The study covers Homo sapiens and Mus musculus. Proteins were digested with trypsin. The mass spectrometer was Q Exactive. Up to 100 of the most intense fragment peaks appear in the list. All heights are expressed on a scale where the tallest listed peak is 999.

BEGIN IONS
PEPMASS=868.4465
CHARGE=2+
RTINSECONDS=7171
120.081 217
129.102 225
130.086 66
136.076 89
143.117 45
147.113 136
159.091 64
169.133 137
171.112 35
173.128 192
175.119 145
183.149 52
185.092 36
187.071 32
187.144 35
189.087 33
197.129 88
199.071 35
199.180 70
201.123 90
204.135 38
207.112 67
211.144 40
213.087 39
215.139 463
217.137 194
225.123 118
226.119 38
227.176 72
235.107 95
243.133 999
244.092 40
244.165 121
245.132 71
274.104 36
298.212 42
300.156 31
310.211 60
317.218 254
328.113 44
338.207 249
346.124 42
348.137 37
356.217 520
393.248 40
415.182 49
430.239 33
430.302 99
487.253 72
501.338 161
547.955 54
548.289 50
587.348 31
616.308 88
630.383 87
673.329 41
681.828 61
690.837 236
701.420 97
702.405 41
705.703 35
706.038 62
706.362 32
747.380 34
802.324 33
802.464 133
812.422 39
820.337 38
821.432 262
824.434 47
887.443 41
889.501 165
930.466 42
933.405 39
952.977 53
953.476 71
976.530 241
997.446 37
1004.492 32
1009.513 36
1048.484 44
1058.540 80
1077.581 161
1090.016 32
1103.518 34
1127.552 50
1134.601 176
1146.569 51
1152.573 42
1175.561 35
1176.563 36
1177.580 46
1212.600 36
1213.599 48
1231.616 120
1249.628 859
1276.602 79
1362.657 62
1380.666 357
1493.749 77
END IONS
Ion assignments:
m/z 129.10: y1-H2O
m/z 130.09: y1-NH3
m/z 143.12: int. IG-CO
m/z 147.11: y1
m/z 171.11: int. IG
m/z 189.09: int. TS
m/z 199.18: int. LL-CO
m/z 215.14: a2
m/z 217.14: int. LM-CO
m/z 225.12: b2-H2O
m/z 227.18: int. LL
m/z 243.13: b2
m/z 245.13: int. LM
m/z 274.10: int. N[+0.9840]GT
m/z 317.22: y3
m/z 338.21: b3-H2O
m/z 356.22: b3
m/z 430.30: y4
m/z 487.25: b4
m/z 501.34: y5
m/z 616.31: y13-H2O 2+
m/z 630.38: y6
m/z 681.83: y14-H2O 2+
m/z 690.84: y14 2+
m/z 701.42: y7
m/z 747.38: y15 2+
m/z 802.46: y8
m/z 889.50: y9
m/z 976.53: y10
m/z 1077.58: y11
m/z 1134.60: y12
m/z 1231.62: y13-H2O
m/z 1249.63: y13
m/z 1362.66: y14-H2O
m/z 1380.67: y14
m/z 1493.75: y15
Call: ELLMN[+0.9840]GTSSTAEAIGLK (99%)
Mods: deamidation on N5
Mass error: +4.3 ppm
Intensity explained: 64%
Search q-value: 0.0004
Source protein: Double-stranded RNA-binding protein Staufen homolog 2 (STAU2, Q9NUL3)
Stretches of unproven order: E1-L2, G15-L16